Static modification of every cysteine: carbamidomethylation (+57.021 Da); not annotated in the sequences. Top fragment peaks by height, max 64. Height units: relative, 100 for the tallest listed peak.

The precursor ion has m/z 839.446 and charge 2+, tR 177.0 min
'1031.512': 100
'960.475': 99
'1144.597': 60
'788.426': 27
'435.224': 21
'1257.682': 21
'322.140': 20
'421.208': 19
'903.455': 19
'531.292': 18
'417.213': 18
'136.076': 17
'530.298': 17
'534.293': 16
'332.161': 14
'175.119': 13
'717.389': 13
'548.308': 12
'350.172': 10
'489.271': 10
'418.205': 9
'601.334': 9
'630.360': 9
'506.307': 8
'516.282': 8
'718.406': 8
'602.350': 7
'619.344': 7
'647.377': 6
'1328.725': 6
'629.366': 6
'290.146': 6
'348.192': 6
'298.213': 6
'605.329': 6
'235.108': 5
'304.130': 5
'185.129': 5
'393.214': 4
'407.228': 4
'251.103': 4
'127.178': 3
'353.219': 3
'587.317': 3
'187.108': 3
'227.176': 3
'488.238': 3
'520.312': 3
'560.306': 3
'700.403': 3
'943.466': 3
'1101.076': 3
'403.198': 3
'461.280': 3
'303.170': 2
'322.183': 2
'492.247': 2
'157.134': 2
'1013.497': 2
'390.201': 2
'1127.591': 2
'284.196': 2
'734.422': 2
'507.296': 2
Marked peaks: 136.076 is Imm-Y, 157.134 is AL-28 internal, 175.119 is y1, 185.129 is AL internal, 187.108 is b2, 227.176 is LL internal, 235.108 is YA internal, 251.103 is SY internal, 290.146 is y2, 298.213 is ALL internal, 304.130 is SYA-18 internal, 322.140 is SYA internal, 332.161 is b3-18, 348.192 is YAL internal, 350.172 is b3, 393.214 is a4, 403.198 is b4-18, 418.205 is y3, 421.208 is b4, 435.224 is SYAL internal, 516.282 is b5-18, 531.292 is y4, 534.293 is b5, 629.366 is b6-18, 630.360 is y5, 647.377 is b6, 700.403 is b7-18, 717.389 is y6, 788.426 is y7, 903.455 is y8, 960.475 is y9, 1013.497 is y10-18, 1031.512 is y10, 1144.597 is y11, 1257.682 is y12, 1328.725 is y13
Best hit: VSYALLAGDASVLQDR
Match confidence: 99%
Modifications: none
Elemental formula: C73H120N20O25
Backbone bonds with an ion: 14 of 15
Measured neutral mass: 1676.877 Da

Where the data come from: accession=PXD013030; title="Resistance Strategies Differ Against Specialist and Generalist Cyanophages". Sample details: organism: Synechococcus; treatment: cyanophage infection. The digestion used trypsin. Fragmentation was carried out by HCD, with Q Exactive as the instrument.